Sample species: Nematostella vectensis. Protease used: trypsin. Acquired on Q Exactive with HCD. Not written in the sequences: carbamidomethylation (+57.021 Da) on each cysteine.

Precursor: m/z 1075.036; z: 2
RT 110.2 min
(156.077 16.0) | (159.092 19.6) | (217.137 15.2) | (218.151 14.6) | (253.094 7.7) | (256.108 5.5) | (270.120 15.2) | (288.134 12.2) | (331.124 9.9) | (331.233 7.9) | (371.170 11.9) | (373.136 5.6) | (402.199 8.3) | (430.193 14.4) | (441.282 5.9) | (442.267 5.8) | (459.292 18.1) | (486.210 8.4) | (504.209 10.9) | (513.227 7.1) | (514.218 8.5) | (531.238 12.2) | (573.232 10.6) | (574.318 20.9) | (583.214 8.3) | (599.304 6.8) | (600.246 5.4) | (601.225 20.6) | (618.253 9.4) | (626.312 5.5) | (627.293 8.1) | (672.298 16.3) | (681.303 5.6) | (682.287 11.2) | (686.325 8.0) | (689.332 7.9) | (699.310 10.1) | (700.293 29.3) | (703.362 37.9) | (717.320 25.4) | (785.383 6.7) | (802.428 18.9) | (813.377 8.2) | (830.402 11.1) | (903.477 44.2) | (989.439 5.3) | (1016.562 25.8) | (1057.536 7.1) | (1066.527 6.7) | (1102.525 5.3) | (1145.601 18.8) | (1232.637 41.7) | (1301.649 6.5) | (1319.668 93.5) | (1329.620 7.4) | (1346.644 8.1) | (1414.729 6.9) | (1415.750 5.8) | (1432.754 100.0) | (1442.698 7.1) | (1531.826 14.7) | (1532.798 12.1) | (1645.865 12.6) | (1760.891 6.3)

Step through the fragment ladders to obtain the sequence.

A neutral mass of 2148.057 Da follows from the precursor at m/z 1075.036 with charge 2+.

y ladder, starting at 19.018 for water plus a proton, read from the C-terminus:
y2 218.151: +199.133 = a mass that would fit A + K
y3 331.233: +113.082 = L/I
y4 459.292: +128.059 = Q
y5 574.318: +115.026 = D
y6 703.362: +129.044 = E
y7 802.428: +99.066 = V
y8 903.477: +101.049 = T
y9 1016.562: +113.085 = L/I
y10 1145.601: +129.039 = E
y11 1232.637: +87.036 = S
y12 1319.668: +87.031 = S
y13 1432.754: +113.086 = L/I
y14 1531.826: +99.072 = V
y15 1645.865: +114.039 = N
y16 1760.891: +115.026 = D
Interval from the last y ion to the full peptide (MH+): 388.17 = residues left unassigned

b ions in order from the N-terminus, measured from a proton (1.007):
b2 288.134: +287.127 = a mass that would fit M + R, or T + W
b4 504.209: +216.075 = a mass that would fit D + T, or E + S
b5 618.253: +114.044 = N
b6 717.320: +99.067 = V
b7 830.402: +113.082 = L/I

Joining the ladders at b 288.134 and y 1760.891: 101.05 = T

Combined: <gap 287.127>TDNVLSSELTVEDQL<gap 199.133>. These steps give only the mass of each gap. Read L as L or I.

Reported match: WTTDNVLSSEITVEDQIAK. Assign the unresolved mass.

287.127 = WT (calculated 287.127)
199.133 = AK (calculated 199.132)
Whole peptide: calculated 2148.059 Da, measured 2148.057.

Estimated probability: 0.99
Matched peaks: immonium W 159.092, y2 218.151, b2-H2O 270.120, b2 288.134, internal-TDN 331.124, y3 331.233, b3-H2O 371.170, internal-EDQ 373.136, internal-TDNV 430.193, y4-H2O 441.282, y4-NH3 442.267, y4 459.292, b4 504.209, y5 574.318, b5-H2O 600.246, b5-NH3 601.225, b5 618.253, b6-H2O 699.310, b6-NH3 700.293, y6 703.362, b6 717.320, y7 802.428, b7-NH3 813.377, b7 830.402, y8 903.477, y9 1016.562, prec-NH3^2+ 1066.527, y10 1145.601, y11 1232.637, y12-H2O 1301.649, y12 1319.668, b12-H2O 1329.620, y13 1432.754, y14 1531.826, y15 1645.865, y16 1760.891